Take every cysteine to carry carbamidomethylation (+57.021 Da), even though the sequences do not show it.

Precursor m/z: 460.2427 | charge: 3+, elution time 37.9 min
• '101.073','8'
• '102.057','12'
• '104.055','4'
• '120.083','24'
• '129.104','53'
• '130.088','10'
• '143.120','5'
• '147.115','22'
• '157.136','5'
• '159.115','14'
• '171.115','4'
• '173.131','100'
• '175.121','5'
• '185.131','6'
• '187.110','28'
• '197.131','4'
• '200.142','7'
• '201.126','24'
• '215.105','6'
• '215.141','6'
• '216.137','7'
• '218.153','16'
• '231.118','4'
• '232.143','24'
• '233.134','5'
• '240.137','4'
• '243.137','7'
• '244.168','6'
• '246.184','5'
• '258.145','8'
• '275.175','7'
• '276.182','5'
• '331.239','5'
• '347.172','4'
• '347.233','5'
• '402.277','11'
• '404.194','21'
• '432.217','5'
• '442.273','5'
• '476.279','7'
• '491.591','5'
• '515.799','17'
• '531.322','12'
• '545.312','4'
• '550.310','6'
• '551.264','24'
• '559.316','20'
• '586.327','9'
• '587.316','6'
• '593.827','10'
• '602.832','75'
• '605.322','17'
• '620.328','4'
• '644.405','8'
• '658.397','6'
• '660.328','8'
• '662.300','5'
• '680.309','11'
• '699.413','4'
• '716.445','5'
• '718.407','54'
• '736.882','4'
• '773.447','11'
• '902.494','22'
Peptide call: AKVGTEIEFGDGR, probability 99%
Mods: none
Formula: C59H95N17O21
Precursor mass error: +12.6 ppm
Share of listed intensity explained: 18%
Cleavages seen: 8 of 12
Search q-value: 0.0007
From protein: S-adenosylmethionine:tRNA ribosyltransferase-isomerase (queA, A0AAW9K4V4)
Protein positions: 103-115
Taxon: Carnobacterium maltaromaticum
Neutral mass: 1377.706 Da
Order not fixed by the main ion series: A1-K2, V3-E6
Identified fragments:
ion	m/z
Imm-E	102.057
Imm-F	120.083
y(1)	175.121
b(2)	200.142
y(2)	232.143
y(3)	347.172
y(4)	404.194
y(5)	551.264
b(6)	586.327
y(6)-H2O	662.300
y(6)	680.309
b(7)	699.413

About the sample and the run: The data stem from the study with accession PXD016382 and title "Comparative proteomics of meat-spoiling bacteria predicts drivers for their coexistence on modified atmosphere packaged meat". Sample details: material: bacterial cells; medium: meat simulation medium; time: exponential growth phase. The digestion used trypsin. Tandem mass spectra were obtained on Q Exactive HF-X by means of HCD fragmentation.